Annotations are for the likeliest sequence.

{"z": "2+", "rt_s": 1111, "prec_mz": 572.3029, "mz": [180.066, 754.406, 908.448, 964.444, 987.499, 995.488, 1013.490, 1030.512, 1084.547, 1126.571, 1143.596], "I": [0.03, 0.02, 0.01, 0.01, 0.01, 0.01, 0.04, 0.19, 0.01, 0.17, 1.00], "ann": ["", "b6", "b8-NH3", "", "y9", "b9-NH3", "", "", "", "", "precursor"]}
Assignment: RVNNNRGNSL [60%]

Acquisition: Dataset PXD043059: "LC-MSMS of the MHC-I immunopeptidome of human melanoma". Organism: Homo sapiens. Experimental condition: extract: MHC class I immunoprecipitated peptides. Which protease was used? None; the peptides were measured undigested. Measurements were performed with orbitrap as the instrument.